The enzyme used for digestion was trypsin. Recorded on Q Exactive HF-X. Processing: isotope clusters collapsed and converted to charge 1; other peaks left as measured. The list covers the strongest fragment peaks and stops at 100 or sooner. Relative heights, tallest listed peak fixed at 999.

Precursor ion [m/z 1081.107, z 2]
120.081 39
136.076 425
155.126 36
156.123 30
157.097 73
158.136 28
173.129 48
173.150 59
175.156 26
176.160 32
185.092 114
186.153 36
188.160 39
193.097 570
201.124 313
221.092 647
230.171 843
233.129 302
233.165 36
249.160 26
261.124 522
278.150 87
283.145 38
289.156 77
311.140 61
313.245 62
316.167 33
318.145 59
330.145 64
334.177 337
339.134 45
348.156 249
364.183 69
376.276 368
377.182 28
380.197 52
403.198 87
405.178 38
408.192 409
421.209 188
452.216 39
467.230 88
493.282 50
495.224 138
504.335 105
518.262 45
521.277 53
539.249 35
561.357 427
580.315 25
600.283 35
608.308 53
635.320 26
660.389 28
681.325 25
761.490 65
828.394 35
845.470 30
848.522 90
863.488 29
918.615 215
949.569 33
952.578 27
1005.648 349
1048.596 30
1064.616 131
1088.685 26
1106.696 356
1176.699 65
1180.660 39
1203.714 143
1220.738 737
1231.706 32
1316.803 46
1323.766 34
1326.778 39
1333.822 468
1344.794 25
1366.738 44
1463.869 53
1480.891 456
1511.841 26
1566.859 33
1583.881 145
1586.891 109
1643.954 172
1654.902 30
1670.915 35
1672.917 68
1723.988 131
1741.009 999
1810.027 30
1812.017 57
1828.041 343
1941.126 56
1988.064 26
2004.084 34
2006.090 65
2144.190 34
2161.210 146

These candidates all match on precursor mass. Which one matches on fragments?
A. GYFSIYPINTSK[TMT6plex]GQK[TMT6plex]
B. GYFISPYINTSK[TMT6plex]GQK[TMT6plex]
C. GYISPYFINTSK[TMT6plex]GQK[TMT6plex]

It is C, GYISPYFINTSK[TMT6plex]GQK[TMT6plex]. b and y ions matched in the spectrum: 11 for A, 11 for B and 19 for C.

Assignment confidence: almost certain
Identified fragments:
imm(F): 120.081
imm(Y): 136.076
SP-CO internal: 157.097
IS-CO internal: 173.129
SP internal: 185.092
a(2)+: 193.097
IS internal: 201.124
b(2)+: 221.092
whole tag: 230.171
PY-CO internal: 233.129
PY internal: 261.124
YF-CO internal: 283.145
YF internal: 311.140
b(3)-H2O+: 316.167
SPY-H2O internal: 330.145
b(3)+: 334.177
SPY internal: 348.156
y(1)+: 376.276
b(4)-H2O+: 403.198
PYF internal: 408.192
b(4)+: 421.209
SPYF internal: 495.224
y(2)+: 504.335
b(5)+: 518.262
PYFI internal: 521.277
y(3)+: 561.357
PYFIN internal: 635.320
NTSK[TMT6plex] internal: 660.389
b(6)+: 681.325
b(7)+: 828.394
y(4)+: 918.615
y(5)+: 1005.648
y(6)-H2O+: 1088.685
y(6)+: 1106.696
y(7)-NH3+: 1203.714
y(7)+: 1220.738
y(8)-NH3+: 1316.803
y(8)+: 1333.822
y(9)-NH3+: 1463.869
y(9)+: 1480.891
y(10)+: 1643.954
y(11)-NH3+: 1723.988
y(11)+: 1741.009
y(12)-H2O+: 1810.027
y(12)+: 1828.041
y(13)+: 1941.126
precursor+: 2161.210